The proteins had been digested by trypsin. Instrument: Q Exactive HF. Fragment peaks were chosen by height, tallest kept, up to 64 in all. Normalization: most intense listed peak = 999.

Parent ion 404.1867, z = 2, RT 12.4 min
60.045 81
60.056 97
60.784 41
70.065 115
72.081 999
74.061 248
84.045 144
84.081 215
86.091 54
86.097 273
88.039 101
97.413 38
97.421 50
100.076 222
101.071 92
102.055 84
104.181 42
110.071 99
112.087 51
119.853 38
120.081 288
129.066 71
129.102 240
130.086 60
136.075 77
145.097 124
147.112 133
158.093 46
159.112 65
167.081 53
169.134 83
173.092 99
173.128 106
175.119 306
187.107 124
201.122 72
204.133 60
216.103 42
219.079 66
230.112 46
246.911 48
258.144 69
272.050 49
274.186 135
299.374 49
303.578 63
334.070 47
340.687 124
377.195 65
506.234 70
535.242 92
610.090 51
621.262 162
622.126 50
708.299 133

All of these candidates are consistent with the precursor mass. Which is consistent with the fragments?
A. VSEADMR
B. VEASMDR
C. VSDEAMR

The peptide is VSDEAMR (C). Series b and y, matched ions: 4 for A, 2 for B and 6 for C.

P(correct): 98%
Assignments: 60.05 Imm-S, 72.08 Imm-V, 84.05 Imm-E-H2O, 88.04 Imm-D, 102.06 Imm-E, 112.09 Imm-R-NH3, 158.09 y1-NH3, 159.11 a2, 175.12 y1, 187.11 b2, 377.20 y3, 506.23 y4, 621.26 y5, 708.30 y6